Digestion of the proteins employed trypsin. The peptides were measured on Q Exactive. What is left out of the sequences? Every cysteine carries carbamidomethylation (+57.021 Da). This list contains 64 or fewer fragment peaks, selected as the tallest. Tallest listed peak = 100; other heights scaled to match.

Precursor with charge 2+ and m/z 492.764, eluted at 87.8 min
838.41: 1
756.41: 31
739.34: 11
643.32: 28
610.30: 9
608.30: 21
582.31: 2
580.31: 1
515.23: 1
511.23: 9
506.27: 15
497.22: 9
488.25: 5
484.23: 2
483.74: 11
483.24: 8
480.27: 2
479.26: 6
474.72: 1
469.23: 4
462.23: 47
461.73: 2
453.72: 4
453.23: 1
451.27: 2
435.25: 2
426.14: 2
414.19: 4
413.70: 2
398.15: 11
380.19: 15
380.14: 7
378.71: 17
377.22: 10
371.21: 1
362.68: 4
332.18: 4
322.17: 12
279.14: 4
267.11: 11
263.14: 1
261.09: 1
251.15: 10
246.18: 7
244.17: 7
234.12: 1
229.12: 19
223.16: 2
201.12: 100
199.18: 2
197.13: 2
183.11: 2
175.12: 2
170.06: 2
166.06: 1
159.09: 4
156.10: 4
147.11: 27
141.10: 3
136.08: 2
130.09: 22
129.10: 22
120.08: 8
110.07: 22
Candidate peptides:
* DILHEMVK (prob. 99%)
Modified residues: none | Monoisotopic mass: 983.5110 Da | Share of listed intensity explained: 74% | Bonds covered: 7 of 7 | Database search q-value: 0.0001 | Neutral mass: 983.513 Da | Order not shown by the fragments: none
Interpreted peaks: 147.11 y1, 246.18 y2, 377.22 y3, 506.27 y4, 643.32 y5, 322.17 y5++, 756.41 y6, 378.71 y6++, 435.25 y7++, 229.12 b2, 479.26 b4, 608.30 b5, 739.34 b6, 838.41 b7, 129.10 y1-H2O, 130.09 y1-NH3, 488.25 y4-H2O, 201.12 a2, 580.31 a5, 223.16 int. LH-CO, 251.15 int. LH, 261.09 int. EM, 267.11 int. HE, 380.14 int. HEM-H2O, 380.19 int. LHE, 398.15 int. HEM, 497.22 int. HEMV, 511.23 int. LHEM, 110.07 immonium H